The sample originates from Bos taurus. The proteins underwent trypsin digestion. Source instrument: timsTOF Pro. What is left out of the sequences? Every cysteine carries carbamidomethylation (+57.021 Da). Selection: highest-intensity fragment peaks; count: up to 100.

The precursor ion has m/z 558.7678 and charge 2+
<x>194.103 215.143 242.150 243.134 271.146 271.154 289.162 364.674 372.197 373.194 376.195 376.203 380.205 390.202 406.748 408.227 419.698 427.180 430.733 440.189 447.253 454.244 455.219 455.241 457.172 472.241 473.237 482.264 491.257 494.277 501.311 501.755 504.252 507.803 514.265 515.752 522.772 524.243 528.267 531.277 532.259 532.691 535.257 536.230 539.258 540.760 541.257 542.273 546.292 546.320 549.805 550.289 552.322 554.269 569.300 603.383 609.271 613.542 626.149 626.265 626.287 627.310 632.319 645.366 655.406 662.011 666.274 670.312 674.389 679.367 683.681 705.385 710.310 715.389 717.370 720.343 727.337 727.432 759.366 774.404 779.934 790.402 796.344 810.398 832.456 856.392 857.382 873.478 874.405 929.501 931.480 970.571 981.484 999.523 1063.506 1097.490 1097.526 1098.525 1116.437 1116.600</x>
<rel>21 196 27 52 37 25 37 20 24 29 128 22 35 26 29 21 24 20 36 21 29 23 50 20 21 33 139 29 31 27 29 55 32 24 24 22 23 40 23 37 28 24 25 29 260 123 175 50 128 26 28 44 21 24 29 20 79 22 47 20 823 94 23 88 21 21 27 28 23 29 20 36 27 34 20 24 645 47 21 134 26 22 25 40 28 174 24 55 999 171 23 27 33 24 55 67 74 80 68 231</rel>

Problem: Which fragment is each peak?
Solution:
- 289.162: y2
- 376.195: y3
- 539.258: y4
- 626.287: y5
- 727.337: y6
- 874.405: y7
- 243.134: b2
- 390.202: b3
- 271.154: y2-H2O
- 710.310: y6-NH3
- 856.392: y7-H2O
- 857.382: y7-NH3
- 372.197: b3-H2O
- 473.237: b4-H2O

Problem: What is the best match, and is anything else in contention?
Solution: EIFTSYSNR (99%)

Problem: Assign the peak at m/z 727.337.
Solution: m/z 727.337 represents y6, namely the last 6 residues (TSYSNR), charge 1+.